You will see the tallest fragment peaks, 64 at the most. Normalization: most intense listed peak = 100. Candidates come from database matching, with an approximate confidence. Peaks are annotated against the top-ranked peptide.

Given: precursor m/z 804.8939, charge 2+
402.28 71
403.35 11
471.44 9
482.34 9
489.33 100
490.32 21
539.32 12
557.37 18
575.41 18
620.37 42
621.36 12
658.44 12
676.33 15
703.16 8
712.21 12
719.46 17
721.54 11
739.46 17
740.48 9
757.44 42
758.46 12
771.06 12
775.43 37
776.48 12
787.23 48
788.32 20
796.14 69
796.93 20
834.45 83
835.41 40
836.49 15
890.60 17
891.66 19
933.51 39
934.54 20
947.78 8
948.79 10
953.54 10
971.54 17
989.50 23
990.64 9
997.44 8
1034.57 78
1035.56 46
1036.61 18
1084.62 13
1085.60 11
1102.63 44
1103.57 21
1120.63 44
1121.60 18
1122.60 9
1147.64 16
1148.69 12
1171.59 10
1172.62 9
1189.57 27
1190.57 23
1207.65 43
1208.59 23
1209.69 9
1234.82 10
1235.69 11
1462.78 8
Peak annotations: y4 = 402.28; y4 iso1 = 403.35; y5 = 489.33; y5 iso1 = 490.32; b6-H2O = 557.37; b6 = 575.41; y6 = 620.37; y6 iso1 = 621.36; b7-H2O = 658.44; b7 = 676.33; y7 = 719.46; b8-H2O = 757.44; b8-H2O iso1 = 758.46; b8 = 775.43; b8 iso1 = 776.48; p-H2O²⁺ = 796.14; y8 = 834.45; y8 iso1 = 835.41; b9 = 890.60; y9 = 933.51; y9 iso1 = 934.54; b10-H2O = 971.54; b10 = 989.50; b10 iso1 = 990.64; y10 = 1034.57; y10 iso1 = 1035.56; b11-H2O = 1102.63; b11-H2O iso1 = 1103.57; b11 = 1120.63; b11 iso1 = 1121.60; y11 = 1147.64; y11 iso1 = 1148.69; b12-H2O = 1189.57; b12-H2O iso1 = 1190.57; b12 = 1207.65; b12 iso1 = 1208.59; y12 = 1234.82; b15 = 1462.78
Proposed peptides: {"ADTSSLTVDVMSPASK": "99%"}
Elemental formula: C66H113N17O27S
Mass error: +1.2 ppm
Cleavages seen: 10 of 15
Source protein: Golgi reassembly-stacking protein 2 (Gorasp2, Q9R064)
Protein positions: 407-422
Organism: Rattus norvegicus

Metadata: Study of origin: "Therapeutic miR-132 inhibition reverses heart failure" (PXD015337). The sample was prepared from Rattus norvegicus. Membrane protein extraction (Mem-PER kit), urea/thiourea denaturation, DTT/iodoacetamide, acetone precipitation, trypsin digestion, C18 cleanup; nanoLC 2 h gradient, Orbitrap Fusion Lumos, CID MS2 in ion trap; each sample injected twice. Sample conditions: material: neonatal rat cardiomyocytes, membrane protein fraction. Digestion enzyme: trypsin. MS/MS acquired on Orbitrap Fusion Lumos. Fragment m/z values are accurate only to about 0.5.